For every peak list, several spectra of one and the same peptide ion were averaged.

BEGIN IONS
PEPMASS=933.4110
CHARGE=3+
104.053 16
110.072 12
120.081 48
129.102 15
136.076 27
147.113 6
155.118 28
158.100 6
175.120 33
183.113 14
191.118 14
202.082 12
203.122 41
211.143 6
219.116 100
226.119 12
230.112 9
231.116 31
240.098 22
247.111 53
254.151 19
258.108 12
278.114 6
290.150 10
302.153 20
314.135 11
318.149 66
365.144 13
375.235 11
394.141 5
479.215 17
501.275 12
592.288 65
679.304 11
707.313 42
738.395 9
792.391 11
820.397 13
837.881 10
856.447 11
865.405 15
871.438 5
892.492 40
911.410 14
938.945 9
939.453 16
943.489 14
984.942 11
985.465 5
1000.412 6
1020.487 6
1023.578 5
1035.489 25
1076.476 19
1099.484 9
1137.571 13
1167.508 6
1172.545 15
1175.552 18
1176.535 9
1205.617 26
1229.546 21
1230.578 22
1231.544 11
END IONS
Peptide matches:
* M[+15.9949]VAFSN[+0.9840]YFFDTTQGHSQIN[+0.9840]GC[+57.0215]TVR	99%
Modified residues: oxidation on M1, deamidation on N6, deamidation on N19 and carbamidomethylation on C21 | Theoretical neutral mass: 2797.2112 Da | Share of listed intensity explained: 51% | Bonds covered: 13 of 23 | Protein: Tryptophanase (tnaA, P0A853) | Protein positions: 128-151 | Taxon: Escherichia coli
Fragment ions:
104.053	immonium M
110.072	immonium H
120.081	immonium F
136.076	immonium Y
175.120	y1+
183.113	b2-CH4SO+
219.116	a2+
230.112	internal TQ
247.111	b2+
254.151	b3-CH4SO+
290.150	a3+
318.149	b3+
375.235	y3+
592.288	y5+
707.313	y6+
820.397	y7+
837.881	y15++
911.410	y16++
984.942	y17++
1035.489	y9+
1167.508	y20++
1172.545	y10+

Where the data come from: Species of origin: Escherichia coli. These are HCD spectra.